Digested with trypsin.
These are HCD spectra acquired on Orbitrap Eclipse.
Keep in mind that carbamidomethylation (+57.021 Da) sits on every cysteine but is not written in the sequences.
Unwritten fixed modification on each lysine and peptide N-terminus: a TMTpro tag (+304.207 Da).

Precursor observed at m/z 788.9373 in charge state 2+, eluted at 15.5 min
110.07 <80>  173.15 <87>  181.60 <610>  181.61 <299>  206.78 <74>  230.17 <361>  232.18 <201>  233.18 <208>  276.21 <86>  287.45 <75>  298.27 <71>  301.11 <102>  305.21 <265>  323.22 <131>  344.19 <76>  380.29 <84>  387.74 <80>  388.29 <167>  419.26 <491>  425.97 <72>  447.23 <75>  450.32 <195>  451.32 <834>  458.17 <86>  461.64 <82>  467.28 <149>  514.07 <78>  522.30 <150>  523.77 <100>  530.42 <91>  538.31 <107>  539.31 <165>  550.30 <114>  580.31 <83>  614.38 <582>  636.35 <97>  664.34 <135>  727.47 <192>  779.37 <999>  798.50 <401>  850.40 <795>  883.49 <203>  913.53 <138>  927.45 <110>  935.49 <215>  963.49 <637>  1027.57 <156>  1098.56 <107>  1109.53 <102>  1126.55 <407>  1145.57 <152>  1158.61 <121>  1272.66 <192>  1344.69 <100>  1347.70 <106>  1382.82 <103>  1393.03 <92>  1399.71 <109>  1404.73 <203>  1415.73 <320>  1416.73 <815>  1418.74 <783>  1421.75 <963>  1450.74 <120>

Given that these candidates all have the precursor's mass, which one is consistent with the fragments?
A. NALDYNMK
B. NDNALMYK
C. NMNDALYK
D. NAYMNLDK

C.

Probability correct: 99%
Interpreted peaks:
| m/z | ion |
|---|---|
| 451.32 | y1 |
| 614.38 | y2 |
| 727.47 | y3 |
| 798.50 | y4 |
| 913.53 | y5 |
| 1027.57 | y6 |
| 1158.61 | y7 |
| 419.26 | b1 |
| 550.30 | b2 |
| 664.34 | b3 |
| 779.37 | b4 |
| 850.40 | b5 |
| 963.49 | b6 |
| 1126.55 | b7 |
| 1109.53 | b7-NH3 |
| 522.30 | a2 |
| 636.35 | a3 |
| 935.49 | a6 |
| 1098.56 | a7 |
| 301.11 | NDA internal |
| 305.21 | tag ion |